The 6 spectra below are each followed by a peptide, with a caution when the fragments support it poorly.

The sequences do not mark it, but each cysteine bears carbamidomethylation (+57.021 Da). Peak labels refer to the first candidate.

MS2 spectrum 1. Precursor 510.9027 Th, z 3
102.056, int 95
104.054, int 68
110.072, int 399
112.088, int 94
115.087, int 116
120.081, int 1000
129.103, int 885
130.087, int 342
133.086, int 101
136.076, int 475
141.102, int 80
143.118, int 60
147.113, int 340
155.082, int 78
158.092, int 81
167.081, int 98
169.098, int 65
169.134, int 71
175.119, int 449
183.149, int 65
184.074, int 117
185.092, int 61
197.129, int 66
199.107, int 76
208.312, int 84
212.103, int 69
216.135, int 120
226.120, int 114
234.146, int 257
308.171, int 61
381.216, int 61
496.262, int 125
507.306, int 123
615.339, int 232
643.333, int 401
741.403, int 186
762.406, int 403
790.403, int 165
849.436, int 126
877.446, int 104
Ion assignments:
mz,ion
175.119,y1
507.306,y4
877.446,y8
184.074,b3^2+
158.092,y1-NH3
102.056,immonium E
112.088,immonium R-NH3
120.081,immonium F
Potential peptides:
1. KAS[+79.9663]SAEPSADFGKR (tentative)
2. KASS[+79.9663]AEPSADFGKR (speculative)
3. KASSAEPS[+79.9663]ADFGKR (speculative)
The site of the modification is ambiguous.
Protein match: Transcription factor RfeD (NCU02739, Q7SGB0)
Species: Neurospora crassa

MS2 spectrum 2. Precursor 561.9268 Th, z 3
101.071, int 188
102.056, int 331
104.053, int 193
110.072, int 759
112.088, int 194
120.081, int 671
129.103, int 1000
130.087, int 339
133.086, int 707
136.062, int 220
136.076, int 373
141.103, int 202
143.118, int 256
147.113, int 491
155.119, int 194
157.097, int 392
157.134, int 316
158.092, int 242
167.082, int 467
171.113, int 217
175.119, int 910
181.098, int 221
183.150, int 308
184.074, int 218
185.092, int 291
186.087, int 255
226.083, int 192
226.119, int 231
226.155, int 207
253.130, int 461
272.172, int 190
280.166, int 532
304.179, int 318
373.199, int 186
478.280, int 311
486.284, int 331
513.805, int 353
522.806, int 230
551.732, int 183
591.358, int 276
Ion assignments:
mz,ion
147.113,y1
185.092,b2
129.103,y1-H2O
130.087,y1-NH3
167.082,b2-H2O
157.097,a2
101.071,immonium Q
102.056,immonium E
104.053,immonium M
Potential peptides:
1. PSAESMT[+79.9663]PSSALGQLK (speculative)
2. PSAES[+79.9663]MTPSSALGQLK (speculative)
3. PSAESMTPS[+79.9663]SALGQLK (speculative)
4. PSAESMTPSS[+79.9663]ALGQLK (speculative)
The site of the modification is ambiguous.

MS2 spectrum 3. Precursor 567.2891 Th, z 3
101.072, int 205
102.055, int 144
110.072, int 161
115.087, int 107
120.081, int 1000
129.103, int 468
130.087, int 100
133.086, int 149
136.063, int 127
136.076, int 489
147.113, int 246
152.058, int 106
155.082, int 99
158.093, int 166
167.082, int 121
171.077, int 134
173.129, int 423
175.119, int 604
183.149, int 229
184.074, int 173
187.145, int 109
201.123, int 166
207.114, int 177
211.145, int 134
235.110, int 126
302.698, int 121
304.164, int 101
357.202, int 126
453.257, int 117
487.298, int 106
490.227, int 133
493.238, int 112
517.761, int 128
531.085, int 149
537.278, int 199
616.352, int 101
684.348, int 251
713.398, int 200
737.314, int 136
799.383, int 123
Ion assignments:
mz,ion
175.119,y1
487.298,y4
616.352,y5
713.398,y6
357.202,y6^2+
158.093,y1-NH3
101.072,immonium Q
102.055,immonium E
Potential peptides:
1. SRS[+79.9663]PPPLTAPEALQR (tentative)
2. SRSPPPLT[+79.9663]APEALQR (speculative)
3. S[+79.9663]RSPPPLTAPEALQR (speculative)
The site of the modification is ambiguous.
Protein match: Nuclear elongation and deformation protein 1 (NCU03137, Q7SDV3)
Species: Neurospora crassa

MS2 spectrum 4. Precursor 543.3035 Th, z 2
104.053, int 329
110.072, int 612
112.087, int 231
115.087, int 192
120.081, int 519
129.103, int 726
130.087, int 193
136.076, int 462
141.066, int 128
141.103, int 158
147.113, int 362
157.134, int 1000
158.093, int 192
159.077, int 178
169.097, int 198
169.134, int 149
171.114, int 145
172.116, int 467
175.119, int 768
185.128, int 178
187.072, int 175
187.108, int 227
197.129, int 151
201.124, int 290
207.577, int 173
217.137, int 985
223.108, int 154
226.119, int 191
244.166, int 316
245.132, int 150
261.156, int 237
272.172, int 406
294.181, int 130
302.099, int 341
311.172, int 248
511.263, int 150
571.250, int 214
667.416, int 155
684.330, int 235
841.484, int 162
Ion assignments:
mz,ion
147.113,y1
244.166,y2
667.416,y6
841.484,y8
245.132,b2
129.103,y1-H2O
130.087,y1-NH3
217.137,a2
311.172,internal PVN
104.053,immonium M
Potential peptides:
1. MLSSPVNLPK (good)
Mods: none
Error: -2.4 ppm
Explained intensity: 30%
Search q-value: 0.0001
Protein match: 3-hydroxyanthranilate 3,4-dioxygenase (bna1, Q7SDX3)
Species: Neurospora crassa

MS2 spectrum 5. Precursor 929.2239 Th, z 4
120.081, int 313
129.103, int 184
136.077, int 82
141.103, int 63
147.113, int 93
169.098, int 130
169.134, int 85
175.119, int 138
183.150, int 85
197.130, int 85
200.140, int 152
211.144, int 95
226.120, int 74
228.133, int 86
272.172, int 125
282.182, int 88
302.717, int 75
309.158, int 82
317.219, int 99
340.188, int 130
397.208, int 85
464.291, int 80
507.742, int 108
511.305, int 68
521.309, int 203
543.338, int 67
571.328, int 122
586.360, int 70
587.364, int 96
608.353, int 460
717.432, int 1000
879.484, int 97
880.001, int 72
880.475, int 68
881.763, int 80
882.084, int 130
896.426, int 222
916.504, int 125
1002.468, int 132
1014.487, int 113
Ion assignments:
mz,ion
175.119,y1
272.172,y2
511.305,y5
608.353,y6
1014.487,y9
507.742,y9^2+
228.133,b2
916.504,y9-H3PO4
200.140,a2
282.182,internal PAL
340.188,internal PLE
397.208,internal PALD
120.081,immonium F
Potential peptides:
1. NLSLGQQHTTPALAPLEPALDGQFSLPQT[+79.9663]PPAAPR (tentative)

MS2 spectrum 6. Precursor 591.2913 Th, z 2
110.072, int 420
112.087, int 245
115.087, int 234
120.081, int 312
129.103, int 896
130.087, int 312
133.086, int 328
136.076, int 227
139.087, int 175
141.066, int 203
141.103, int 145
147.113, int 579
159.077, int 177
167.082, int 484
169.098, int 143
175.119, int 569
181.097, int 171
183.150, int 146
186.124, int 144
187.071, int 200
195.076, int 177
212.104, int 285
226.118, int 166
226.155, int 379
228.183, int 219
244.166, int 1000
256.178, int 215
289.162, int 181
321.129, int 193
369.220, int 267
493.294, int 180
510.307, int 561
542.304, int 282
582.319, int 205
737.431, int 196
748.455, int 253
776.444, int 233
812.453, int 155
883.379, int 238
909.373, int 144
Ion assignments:
mz,ion
147.113,y1
244.166,y2
256.178,b2
129.103,y1-H2O
130.087,y1-NH3
226.155,y2-H2O
909.373,y8-NH3
228.183,a2
542.304,precursor-H3PO4^2+
112.087,immonium R-NH3
Potential peptides:
1. RVPSM[+15.9949]IS[+79.9663]APK (tentative)
2. RVPS[+79.9663]M[+15.9949]ISAPK (speculative)
The site of the modification is ambiguous.
Protein match: TORC1 subunit TCO89 (NCU04795, Q7S6P0)
Species: Neurospora crassa

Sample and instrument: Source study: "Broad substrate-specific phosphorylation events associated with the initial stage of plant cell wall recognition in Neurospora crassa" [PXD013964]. Taxon: Neurospora crassa. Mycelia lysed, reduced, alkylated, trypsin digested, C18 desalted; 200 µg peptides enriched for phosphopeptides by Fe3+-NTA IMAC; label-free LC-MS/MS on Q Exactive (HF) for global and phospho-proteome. Digestion enzyme: trypsin.